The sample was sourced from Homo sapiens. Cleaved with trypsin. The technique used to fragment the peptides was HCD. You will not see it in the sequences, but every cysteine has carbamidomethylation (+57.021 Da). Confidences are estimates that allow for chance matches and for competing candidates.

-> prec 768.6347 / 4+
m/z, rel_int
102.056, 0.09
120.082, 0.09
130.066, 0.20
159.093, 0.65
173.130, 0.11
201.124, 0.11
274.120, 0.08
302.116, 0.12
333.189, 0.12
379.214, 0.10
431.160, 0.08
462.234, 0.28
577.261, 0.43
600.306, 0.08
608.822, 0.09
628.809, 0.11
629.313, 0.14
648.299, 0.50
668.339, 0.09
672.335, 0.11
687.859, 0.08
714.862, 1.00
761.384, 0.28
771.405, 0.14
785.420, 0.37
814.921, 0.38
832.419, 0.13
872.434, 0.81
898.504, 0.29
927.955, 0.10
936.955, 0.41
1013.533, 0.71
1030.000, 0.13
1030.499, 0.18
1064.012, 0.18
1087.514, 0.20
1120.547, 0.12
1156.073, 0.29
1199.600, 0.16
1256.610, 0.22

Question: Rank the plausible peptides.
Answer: GELRDTILDWEDSLPDRDLALADEASR - secure, 99%

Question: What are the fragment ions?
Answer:
  102.056 imm(E)
  159.093 imm(W)
  173.130 internal-SL-CO
  201.124 internal-SL
  274.120 internal-DW-CO
  302.116 internal-DW
  333.189 y_3
  431.160 internal-DWE
  462.234 y_4
  577.261 y_5
  600.306 b_10 2+
  608.822 y_11 2+
  648.299 y_6
  668.339 internal-PDRDLA
  672.335 b_6
  714.862 y_13 2+
  761.384 y_7
  771.405 y_14 2+
  785.420 b_7
  814.921 y_15 2+
  832.419 y_8
  872.434 y_16 2+
  898.504 b_8
  927.955 y_17-H2O 2+
  936.955 y_17 2+
  1013.533 b_9
  1030.000 y_18 2+
  1030.499 y_18 2+ M+1
  1064.012 b_18 2+
  1087.514 y_19 2+
  1120.547 b_19 2+
  1156.073 b_20 2+

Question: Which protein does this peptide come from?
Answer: NAD-dependent protein deacylase sirtuin-6 (SIRT6, Q8N6T7), residues 179 to 205.

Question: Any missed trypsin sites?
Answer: The sequence shows 2: after R4 and R17.

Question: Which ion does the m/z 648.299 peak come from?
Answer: The ion observed at m/z 648.299 is y_6. It represents the last 6 residues (ADEASR), charge 1+.

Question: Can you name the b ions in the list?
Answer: b6, b7, b8, b9, b10, b18, b19 and b20.